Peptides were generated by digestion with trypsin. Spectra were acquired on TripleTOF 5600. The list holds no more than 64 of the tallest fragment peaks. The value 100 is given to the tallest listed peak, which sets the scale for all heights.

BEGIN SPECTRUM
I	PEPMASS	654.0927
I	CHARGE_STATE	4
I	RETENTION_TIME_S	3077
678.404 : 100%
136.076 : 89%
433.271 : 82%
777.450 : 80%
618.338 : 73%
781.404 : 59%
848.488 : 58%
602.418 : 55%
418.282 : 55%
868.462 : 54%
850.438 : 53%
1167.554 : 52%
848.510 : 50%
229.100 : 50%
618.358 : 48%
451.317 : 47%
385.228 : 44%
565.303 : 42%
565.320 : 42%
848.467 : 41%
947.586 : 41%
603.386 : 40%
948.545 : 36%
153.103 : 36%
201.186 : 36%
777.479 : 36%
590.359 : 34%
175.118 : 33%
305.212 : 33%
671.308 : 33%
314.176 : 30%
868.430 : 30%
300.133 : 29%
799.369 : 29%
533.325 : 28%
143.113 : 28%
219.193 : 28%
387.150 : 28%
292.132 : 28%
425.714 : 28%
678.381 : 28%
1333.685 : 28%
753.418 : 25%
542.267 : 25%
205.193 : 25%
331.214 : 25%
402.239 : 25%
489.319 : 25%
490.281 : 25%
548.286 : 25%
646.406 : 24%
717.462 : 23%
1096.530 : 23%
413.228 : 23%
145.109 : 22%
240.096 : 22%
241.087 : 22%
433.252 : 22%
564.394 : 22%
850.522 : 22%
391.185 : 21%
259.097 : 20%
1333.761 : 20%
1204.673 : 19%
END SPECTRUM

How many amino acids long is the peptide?
It contains 21 residues.

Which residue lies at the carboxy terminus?
R (arginine).

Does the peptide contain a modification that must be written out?
Yes, the peptide is modified: an iTRAQ 8-plex tag on the N-terminus.

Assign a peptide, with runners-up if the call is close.
[iTRAQ8plex]-QGQYSPMAIEEQVAVIYAGVR
Probability: 99%

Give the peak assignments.
175.12 -> y1 +R, 331.21 -> y3 +GV, 402.24 -> y4 +A, 565.30 -> y5 +Y, 678.40 -> y6 +I, 777.45 -> y7 +V, 848.51 -> y8 +A, 947.59 -> y9 +V, 1204.67 -> y11 +EQ, 1333.69 -> y12 +E, 433.27 -> b1 +[iTRAQ8plex]-Q, 618.36 -> b3 +GQ, 781.40 -> b4 +Y, 868.46 -> b5 +S, 1096.53 -> b7 +PM, 1167.55 -> b8 +A, 548.29 -> y5-17, 850.44 -> b5-18, 590.36 -> a3, 753.42 -> a4, 229.10 -> internal PM, 387.15 -> internal EEQ, 671.31 -> internal PMAIEE, 136.08 -> immonium Y, 305.21 -> intact tag

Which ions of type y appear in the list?
y1, y3, y4, y5, y6, y7, y8, y9, y11 and y12.